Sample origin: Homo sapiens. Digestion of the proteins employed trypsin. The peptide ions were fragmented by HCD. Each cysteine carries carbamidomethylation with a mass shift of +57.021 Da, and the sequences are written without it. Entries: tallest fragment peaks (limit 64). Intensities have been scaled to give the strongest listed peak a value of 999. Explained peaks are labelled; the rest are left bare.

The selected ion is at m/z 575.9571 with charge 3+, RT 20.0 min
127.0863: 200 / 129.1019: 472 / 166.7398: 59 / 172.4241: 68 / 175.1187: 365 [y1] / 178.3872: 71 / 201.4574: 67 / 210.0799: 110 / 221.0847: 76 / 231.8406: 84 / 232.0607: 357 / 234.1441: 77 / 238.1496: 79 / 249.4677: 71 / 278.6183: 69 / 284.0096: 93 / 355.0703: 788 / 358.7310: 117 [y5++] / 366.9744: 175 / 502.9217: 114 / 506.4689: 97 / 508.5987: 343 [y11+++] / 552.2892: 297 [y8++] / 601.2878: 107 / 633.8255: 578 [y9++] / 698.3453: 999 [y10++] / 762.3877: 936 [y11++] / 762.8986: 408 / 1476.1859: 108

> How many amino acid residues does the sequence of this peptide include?
Peptide length = 13 residues.

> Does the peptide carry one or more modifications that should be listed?
No modifications to list.

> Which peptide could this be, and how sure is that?
AMKEYEEEERKKR (near certain)